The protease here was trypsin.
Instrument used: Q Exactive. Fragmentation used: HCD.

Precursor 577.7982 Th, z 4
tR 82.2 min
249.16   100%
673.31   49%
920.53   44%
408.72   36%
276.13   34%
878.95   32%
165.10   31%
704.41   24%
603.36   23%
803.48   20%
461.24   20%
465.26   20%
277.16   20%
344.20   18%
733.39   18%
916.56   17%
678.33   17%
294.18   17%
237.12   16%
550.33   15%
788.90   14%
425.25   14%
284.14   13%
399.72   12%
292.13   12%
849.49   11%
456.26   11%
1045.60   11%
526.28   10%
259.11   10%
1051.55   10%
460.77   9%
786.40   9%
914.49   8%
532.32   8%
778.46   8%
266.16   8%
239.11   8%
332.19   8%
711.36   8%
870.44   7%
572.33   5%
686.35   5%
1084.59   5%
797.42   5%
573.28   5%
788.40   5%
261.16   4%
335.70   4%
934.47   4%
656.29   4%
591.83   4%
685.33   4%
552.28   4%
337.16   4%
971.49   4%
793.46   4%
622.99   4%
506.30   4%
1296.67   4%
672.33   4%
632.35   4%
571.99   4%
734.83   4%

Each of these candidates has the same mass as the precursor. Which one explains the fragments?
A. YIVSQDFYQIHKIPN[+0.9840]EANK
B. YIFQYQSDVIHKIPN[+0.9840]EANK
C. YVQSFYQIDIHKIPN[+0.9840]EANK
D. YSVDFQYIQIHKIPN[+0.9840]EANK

Choose B, YIFQYQSDVIHKIPN[+0.9840]EANK. The counts of b and y ions that match are 11 for A, 15 for B, 9 for C and 9 for D.

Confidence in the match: fairly confident
Peak assignments:
- y2, 261.16
- y3, 332.19
- y4, 461.24
- y6, 673.31
- y6(2+), 337.16
- y7, 786.40
- y8, 914.49
- y9, 1051.55
- y9(2+), 526.28
- y11(2+), 632.35
- y13(2+), 733.39
- y14(2+), 797.42
- y15(2+), 878.95
- b2, 277.16
- b4, 552.28
- y6-17, 656.29
- y14-18(2+), 788.40
- y14-17(2+), 788.90
- y15-17(2+), 870.44
- y16-17(2+), 934.47
- a2, 249.16
- prec-18(4+), 573.28